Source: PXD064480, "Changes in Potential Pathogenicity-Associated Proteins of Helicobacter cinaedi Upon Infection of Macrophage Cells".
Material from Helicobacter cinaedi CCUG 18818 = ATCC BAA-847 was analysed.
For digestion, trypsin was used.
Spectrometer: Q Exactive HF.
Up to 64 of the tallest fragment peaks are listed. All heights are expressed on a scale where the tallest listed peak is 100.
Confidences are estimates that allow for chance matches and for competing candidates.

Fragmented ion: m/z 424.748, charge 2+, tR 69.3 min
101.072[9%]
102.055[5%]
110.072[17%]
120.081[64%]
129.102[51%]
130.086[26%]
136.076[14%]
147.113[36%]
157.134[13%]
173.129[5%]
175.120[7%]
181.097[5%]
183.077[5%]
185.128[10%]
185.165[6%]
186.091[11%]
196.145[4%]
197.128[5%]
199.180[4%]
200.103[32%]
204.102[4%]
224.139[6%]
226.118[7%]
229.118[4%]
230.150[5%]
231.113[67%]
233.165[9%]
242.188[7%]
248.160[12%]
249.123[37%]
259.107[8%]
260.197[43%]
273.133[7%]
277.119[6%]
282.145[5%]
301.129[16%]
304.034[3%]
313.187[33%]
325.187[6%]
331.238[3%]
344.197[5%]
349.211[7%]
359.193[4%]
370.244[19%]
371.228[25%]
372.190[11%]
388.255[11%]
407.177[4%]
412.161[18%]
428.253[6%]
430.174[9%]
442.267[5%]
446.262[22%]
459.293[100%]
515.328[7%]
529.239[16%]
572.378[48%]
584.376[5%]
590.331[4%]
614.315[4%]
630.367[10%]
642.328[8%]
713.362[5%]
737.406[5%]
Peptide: EFLAQLK (99%)
Modifications: none
Formula: C40H65N9O11
Cleavages seen: 5 of 6
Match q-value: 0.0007
Stretches of unproven order: E1-F2
What each peak is: Imm-Q at 101.072, a(1) at 102.055, Imm-F at 120.081, y(1)-H2O at 129.102, y(1)-NH3 at 130.086, y(1) at 147.113, int(LA-CO) at 157.134, int(LA) at 185.128, int(AQ) at 200.103, y(4)++ at 230.150, y(2)-H2O at 242.188, a(2) at 249.123, b(2)-H2O at 259.107, y(2) at 260.197, b(2) at 277.119, int(LAQ) at 313.187, y(3)-H2O at 370.244, y(3)-NH3 at 371.228, b(3)-H2O at 372.190, y(3) at 388.255, y(4)-NH3 at 442.267, y(4) at 459.293, y(5) at 572.378